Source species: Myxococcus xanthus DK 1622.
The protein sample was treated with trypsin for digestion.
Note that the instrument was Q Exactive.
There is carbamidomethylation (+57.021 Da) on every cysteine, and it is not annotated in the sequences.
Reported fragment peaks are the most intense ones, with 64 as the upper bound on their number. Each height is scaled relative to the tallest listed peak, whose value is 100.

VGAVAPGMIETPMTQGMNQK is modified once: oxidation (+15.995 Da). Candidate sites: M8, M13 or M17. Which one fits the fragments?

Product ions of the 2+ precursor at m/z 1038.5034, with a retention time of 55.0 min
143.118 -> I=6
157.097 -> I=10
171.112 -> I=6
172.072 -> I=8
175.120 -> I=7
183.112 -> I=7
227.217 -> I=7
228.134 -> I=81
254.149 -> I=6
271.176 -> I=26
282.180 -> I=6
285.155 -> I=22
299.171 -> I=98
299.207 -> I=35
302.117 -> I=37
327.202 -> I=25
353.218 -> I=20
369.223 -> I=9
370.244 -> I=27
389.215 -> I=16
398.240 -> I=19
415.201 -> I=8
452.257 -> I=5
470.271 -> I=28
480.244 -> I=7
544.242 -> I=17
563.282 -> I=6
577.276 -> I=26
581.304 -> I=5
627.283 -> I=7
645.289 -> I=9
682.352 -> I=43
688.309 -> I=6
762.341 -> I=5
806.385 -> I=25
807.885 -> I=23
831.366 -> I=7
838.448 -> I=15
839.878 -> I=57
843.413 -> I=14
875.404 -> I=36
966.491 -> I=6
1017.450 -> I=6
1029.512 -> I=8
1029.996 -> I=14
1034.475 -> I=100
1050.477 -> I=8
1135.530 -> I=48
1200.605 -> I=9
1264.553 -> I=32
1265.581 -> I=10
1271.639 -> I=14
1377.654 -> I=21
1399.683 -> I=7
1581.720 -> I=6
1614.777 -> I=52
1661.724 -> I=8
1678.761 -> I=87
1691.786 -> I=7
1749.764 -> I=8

Ion evidence (y9 at 1034.475, y10 at 1135.530 and y11 at 1264.553) fits M8, not M13. The ion evidence from y9 at 1034.475, y10 at 1135.530 and y11 at 1264.553 matches a modified M8 and not a modification on M17. With the modification at M8, the peptide reads VGAVAPGM(ox)IETPMTQGMNQK.

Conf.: 0.99
Identified fragments: 143.118: internal-AV-28; 157.097: b2; 171.112: internal-AV; 228.134: b3; 299.171: internal-GAVA; 299.207: a4; 302.117: internal-PGM(ox); 327.202: b4; 370.244: a5; 389.215: y3; 398.240: b5; 415.201: internal-PGM(ox)I; 544.242: internal-PGM(ox)IE; 577.276: y5; 645.289: internal-PGM(ox)IET; 688.309: y6-17; 806.385: y7; 807.885: y15-64^2+; 831.366: y15-17^2+; 839.878: y15^2+; 875.404: y16^2+; 1017.450: y9-17; 1029.996: prec-17^2+; 1034.475: y9; 1135.530: y10; 1264.553: y11; 1377.654: y12; 1581.720: y14; 1661.724: y15-17; 1678.761: y15